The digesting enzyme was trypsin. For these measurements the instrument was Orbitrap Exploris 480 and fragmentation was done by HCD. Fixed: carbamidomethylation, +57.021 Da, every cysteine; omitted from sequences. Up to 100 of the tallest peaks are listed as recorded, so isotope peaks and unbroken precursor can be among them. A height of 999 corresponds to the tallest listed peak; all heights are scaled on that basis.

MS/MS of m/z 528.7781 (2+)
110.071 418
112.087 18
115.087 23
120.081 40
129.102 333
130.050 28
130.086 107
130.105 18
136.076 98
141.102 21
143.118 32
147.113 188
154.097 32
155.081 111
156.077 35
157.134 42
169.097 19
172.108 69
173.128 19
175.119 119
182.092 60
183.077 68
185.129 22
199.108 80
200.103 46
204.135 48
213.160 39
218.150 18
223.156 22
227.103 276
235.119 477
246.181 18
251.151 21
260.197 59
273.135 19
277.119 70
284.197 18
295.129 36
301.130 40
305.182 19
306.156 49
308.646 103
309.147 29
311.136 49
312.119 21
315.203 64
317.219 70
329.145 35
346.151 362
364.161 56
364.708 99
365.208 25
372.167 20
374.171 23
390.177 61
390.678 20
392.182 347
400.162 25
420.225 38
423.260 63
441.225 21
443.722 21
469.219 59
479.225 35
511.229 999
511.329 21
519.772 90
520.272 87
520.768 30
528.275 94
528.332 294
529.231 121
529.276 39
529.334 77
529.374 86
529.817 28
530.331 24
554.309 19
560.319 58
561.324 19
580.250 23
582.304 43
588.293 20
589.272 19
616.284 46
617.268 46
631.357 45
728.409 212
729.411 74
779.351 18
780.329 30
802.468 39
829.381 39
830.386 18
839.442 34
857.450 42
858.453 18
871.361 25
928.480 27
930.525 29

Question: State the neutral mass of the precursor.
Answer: 1055.542 Da, from (m/z − 1.00728) × 2.

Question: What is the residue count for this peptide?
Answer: 9 residues long.

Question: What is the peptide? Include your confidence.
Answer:
1. QAEPAHYLK (99%)

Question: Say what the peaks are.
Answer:
imm. H: 110.07
y1-H2O: 129.10
y1-NH3: 130.09
y1-H2O isotope: 130.11
imm. Y: 136.08
y1: 147.11
a2: 172.11
b2-H2O: 182.09
b2-NH3: 183.08
b2: 200.10
y2: 260.20
internal PAH: 306.16
b6-H2O++: 308.65
b6-H2O++ isotope: 309.15
b3-H2O: 311.14
b3-NH3: 312.12
b3: 329.15
y6++: 364.71
y6++ isotope: 365.21
internal AHY: 372.17
b7-H2O++: 390.18
b7-H2O++ isotope: 390.68
y7-H2O++: 420.23
y3: 423.26
internal PAHY: 469.22
b5-H2O: 479.23
precursor-H2O++: 519.77
precursor-H2O++ isotope: 520.27
y4: 560.32
y4 isotope: 561.32
internal PAHYL: 582.30
b6-H2O: 616.28
b6-NH3: 617.27
y5: 631.36
y6: 728.41
y6 isotope: 729.41
b7-H2O: 779.35
b7-NH3: 780.33
y7-H2O: 839.44
y7: 857.45
y7 isotope: 858.45
y8: 928.48

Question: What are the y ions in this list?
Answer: y1, y2, y3, y4, y5, y6, y7 and y8.

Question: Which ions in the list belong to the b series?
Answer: b2 and b3.